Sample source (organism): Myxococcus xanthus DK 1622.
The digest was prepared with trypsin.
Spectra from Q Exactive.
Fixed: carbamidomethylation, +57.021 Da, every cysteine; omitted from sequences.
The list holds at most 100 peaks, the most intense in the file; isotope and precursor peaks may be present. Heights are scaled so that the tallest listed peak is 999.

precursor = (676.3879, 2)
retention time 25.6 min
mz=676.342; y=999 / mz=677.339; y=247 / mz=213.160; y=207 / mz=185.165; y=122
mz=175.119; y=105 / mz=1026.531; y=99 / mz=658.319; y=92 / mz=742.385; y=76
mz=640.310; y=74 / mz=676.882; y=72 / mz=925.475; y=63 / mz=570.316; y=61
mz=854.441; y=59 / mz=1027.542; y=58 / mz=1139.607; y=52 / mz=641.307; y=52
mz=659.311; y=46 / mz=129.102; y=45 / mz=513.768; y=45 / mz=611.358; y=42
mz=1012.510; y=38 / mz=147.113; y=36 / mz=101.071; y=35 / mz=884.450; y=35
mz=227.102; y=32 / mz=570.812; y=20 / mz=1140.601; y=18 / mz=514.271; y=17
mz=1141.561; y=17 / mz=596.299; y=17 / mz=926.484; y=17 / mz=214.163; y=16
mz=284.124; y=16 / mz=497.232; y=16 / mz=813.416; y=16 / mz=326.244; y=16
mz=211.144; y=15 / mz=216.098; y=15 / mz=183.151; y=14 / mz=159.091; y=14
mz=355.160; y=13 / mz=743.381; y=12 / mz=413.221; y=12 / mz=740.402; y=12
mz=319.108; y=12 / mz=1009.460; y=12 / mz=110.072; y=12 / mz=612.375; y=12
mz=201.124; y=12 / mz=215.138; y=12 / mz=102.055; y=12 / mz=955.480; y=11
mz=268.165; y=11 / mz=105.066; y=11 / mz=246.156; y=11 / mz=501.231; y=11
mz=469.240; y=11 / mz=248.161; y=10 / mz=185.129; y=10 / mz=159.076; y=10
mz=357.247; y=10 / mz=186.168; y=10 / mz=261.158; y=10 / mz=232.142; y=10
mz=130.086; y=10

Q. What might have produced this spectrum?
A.
1. VLITANEGPRGPK 99%

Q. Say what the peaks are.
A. y1 +K = 147.113; y6 = 611.358; y7 +E = 740.402; y8 +N = 854.441; y9 +A = 925.475; y10 +T = 1026.531; y10++ = 513.768; y11 +I = 1139.607; y11++ = 570.316; b2 +VL = 213.160; b3 +I = 326.244; b6 +TAN = 612.375; y1-H2O = 129.102; y1-NH3 = 130.086; a2 = 185.165; IT internal = 215.138; EGP internal = 284.124; imm. E = 102.055; a2 13C = 186.168; b2 13C = 214.163; y10++ 13C = 514.271; y11++ 13C = 570.812; y9 13C = 926.484; y10 13C = 1027.542; y11 13C = 1140.601

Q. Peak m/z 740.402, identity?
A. m/z 740.402 = y7; the last 7 residues (EGPRGPK), charge 1+.

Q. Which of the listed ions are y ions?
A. y1, y6, y7, y8, y9, y10 and y11.

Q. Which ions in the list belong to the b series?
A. b2, b3 and b6.

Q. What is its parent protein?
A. Acetyl-coenzyme A synthetase (acsA, Q1D030), residues 183 to 195.